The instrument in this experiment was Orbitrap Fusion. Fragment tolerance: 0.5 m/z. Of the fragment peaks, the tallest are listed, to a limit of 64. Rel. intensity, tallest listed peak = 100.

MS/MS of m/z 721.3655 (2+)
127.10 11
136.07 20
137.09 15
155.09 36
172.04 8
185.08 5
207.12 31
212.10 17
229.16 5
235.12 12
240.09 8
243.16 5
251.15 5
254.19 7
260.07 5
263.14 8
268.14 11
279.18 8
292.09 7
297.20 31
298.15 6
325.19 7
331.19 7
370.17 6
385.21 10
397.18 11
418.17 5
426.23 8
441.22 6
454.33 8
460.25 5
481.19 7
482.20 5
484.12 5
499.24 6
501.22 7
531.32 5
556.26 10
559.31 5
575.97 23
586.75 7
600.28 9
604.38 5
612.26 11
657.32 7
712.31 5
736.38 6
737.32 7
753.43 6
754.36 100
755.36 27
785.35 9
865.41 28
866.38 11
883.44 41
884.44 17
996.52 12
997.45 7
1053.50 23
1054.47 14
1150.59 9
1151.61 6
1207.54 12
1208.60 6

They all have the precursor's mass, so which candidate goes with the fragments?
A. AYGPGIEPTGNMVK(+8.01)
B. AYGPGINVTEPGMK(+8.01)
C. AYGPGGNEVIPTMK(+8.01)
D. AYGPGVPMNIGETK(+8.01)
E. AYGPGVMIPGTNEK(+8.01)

AYGPGIEPTGNMVK(+8.01) (A). Counting the matched b and y ions gives 18 for A, 13 for B, 11 for C, 11 for D and 11 for E.

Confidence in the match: high, 99%
Peak assignments: [(155.09, "y1 +K(+8.01)"), (254.19, "y2 +V"), (385.21, "y3 +M"), (499.24, "y4 +N"), (556.26, "y5 +G"), (657.32, "y6 +T"), (754.36, "y7 +P"), (883.44, "y8 +E"), (996.52, "y9 +I"), (1053.50, "y10 +G"), (1150.59, "y11 +P"), (575.97, "y11^2+"), (1207.54, "y12 +G"), (604.38, "y12^2+"), (235.12, "b2 +AY"), (292.09, "b3 +G"), (559.31, "b6 +PGI"), (785.35, "b8 +EP"), (481.19, "y4-H2O"), (736.38, "y7-H2O"), (737.32, "y7-NH3"), (865.41, "y8-H2O"), (207.12, "a2"), (418.17, "a5"), (531.32, "a6"), (712.31, "parent-H2O^2+"), (136.07, "imm. Y"), (755.36, "y7 isotope"), (884.44, "y8 isotope"), (997.45, "y9 isotope"), (1054.47, "y10 isotope"), (1151.61, "y11 isotope"), (1208.60, "y12 isotope")]